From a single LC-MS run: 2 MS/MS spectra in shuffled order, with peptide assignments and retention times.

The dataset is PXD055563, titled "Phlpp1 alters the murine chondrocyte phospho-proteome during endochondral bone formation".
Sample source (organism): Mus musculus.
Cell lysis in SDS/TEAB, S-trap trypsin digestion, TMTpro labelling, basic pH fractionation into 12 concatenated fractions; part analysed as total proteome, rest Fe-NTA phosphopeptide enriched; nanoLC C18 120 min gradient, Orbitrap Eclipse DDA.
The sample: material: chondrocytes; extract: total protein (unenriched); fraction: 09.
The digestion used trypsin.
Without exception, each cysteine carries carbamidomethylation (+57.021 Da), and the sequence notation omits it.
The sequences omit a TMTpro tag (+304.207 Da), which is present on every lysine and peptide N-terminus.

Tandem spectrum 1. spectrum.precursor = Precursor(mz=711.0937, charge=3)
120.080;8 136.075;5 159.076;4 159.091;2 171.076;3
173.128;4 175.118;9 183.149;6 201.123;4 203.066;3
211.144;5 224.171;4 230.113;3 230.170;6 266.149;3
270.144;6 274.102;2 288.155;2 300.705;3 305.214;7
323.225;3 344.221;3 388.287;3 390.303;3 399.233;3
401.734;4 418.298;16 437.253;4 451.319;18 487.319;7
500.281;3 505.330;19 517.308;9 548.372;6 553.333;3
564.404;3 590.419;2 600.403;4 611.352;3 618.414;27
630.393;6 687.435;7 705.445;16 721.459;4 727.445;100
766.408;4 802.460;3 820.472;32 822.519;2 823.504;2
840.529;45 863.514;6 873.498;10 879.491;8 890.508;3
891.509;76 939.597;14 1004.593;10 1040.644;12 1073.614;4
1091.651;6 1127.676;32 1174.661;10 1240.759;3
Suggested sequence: LSLSN(+0.98)AISTVLPLTQLR (confident, 99%)
Peak assignments:
  173.128 int(SL-CO)
  175.118 y1
  183.149 int(LP-CO)
  201.123 int(SL)
  203.066 int(SN(+0.98))
  211.144 int(LP)
  230.113 int(TQ)
  270.144 int(SLS-H2O)
  274.102 int(SN(+0.98)A)
  288.155 int(SLS)
  305.214 intact tag
  390.303 a1
  399.233 y3-NH3
  418.298 b1
  487.319 b2-H2O
  500.281 y4-NH3
  505.330 b2
  517.308 y4
  553.333 int(PLTQL)
  590.419 a3
  600.403 b3-H2O
  618.414 b3
  630.393 y5
  687.435 b4-H2O
  705.445 b4
  727.445 y6
  802.460 b5-H2O
  820.472 b5
  822.519 y7-H2O
  823.504 y7-NH3
  840.529 y7
  863.514 a6
  873.498 b6-H2O
  891.509 b6
  939.597 y8
  1004.593 b7
  1040.644 y9
  1073.614 b8-H2O
  1127.676 y10
  1174.661 b9-H2O
  1240.759 y11
tR = 123.7 min

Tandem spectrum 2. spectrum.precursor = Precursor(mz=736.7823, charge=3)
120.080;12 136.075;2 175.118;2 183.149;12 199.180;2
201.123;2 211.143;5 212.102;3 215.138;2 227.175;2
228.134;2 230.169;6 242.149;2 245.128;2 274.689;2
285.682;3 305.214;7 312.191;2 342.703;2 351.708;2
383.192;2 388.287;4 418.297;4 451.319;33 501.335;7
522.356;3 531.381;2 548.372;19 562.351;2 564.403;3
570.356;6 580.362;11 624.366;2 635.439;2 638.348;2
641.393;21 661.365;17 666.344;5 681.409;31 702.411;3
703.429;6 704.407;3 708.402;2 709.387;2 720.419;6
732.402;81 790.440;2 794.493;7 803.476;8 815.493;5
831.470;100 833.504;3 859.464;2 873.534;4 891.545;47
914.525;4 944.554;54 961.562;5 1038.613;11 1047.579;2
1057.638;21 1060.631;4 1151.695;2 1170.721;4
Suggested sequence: PVCAVLLLFPITEK (confident, 99%)
Peak assignments:
  120.080 immonium F
  183.149 int(PI-CO)
  199.180 int(LL-CO)
  211.143 int(PI)
  215.138 int(IT)
  227.175 int(LL)
  245.128 int(FP)
  305.214 intact tag
  312.191 int(PIT)
  451.319 y1
  501.335 b2
  562.351 y2-H2O
  580.362 y2
  661.365 b3
  681.409 y3
  704.407 a4
  732.402 b4
  794.493 y4
  803.476 a5
  831.470 b5
  873.534 y5-H2O
  891.545 y5
  944.554 b6
  1038.613 y6
  1057.638 b7
  1151.695 y7
  1170.721 b8
tR = 131.9 min